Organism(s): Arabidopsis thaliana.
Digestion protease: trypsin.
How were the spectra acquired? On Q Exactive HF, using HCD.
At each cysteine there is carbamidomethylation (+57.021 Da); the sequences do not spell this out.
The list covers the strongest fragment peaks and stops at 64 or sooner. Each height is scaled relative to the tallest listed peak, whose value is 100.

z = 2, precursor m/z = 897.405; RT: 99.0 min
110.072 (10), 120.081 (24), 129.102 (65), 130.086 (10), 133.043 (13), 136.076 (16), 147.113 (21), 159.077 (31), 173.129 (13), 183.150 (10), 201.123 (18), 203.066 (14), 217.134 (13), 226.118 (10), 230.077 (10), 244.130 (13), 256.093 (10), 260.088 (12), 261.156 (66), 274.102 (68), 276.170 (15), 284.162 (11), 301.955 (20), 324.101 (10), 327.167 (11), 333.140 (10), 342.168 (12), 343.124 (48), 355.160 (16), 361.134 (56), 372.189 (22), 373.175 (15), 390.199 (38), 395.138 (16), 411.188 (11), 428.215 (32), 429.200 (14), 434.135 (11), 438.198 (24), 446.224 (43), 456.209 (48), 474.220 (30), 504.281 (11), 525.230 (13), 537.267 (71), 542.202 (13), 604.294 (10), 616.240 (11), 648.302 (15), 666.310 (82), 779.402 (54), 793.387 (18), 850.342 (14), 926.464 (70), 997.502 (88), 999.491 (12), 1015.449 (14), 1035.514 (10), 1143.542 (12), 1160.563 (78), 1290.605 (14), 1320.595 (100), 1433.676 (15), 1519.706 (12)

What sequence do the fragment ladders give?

For the precursor at m/z 897.405 in charge state 2+, the neutral mass is 1792.795 Da.

y series, read from the C-terminus, beginning at water plus a proton (19.018):
y1 147.113: +128.095 = K
y2 261.156: +114.043 = N
y3 390.199: +129.043 = E
y4 537.267: +147.068 = F
y5 666.310: +129.043 = E
y7 926.464: +260.154 = maybe F + L/I; order not shown
y8 997.502: +71.038 = A
y9 1160.563: +163.061 = Y
y10 1320.595: +160.032 = C(+57.02)
y11 1433.676: +113.081 = L/I
Step from the final y ion to the whole peptide (MH+): 360.13 = an open gap

b series read N-terminus first; origin at a proton (1.007):
b2 159.077: +158.070 = maybe A + S, or G + T; order not shown
b3 274.102: +115.025 = D
b4 361.134: +87.032 = S
b5 474.220: +113.086 = L/I

That gives <158.070>DSLCYA<260.154>EFENK; these steps do not settle the rest. Any L could be I.

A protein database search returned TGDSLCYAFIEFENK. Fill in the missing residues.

The gap of 158.070 is TG, calculated 158.069.
The gap of 260.154 is FI, calculated 260.152.
Peptide mass: 1792.798 Da (calculated).

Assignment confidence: 0.99
Fragment annotation:
147.113: y1
261.156: y2
390.199: y3
537.267: y4
666.310: y5
926.464: y7
997.502: y8
1160.563: y9
1320.595: y10
1433.676: y11
159.077: b2
274.102: b3
361.134: b4
474.220: b5
129.102: y1-H2O
130.086: y1-NH3
244.130: y2-NH3
372.189: y3-H2O
373.175: y3-NH3
648.302: y5-H2O
1143.542: y9-NH3
256.093: b3-H2O
343.124: b4-H2O
456.209: b5-H2O
616.240: b6-H2O
850.342: b8-H2O
333.140: a4
446.224: a5
173.129: int(SL-CO)
201.123: int(SL)
203.066: int(DS)
260.088: int(GDS)
324.101: int(CY)
395.138: int(CYA)
120.081: immonium F
133.043: immonium C(cam)
136.076: immonium Y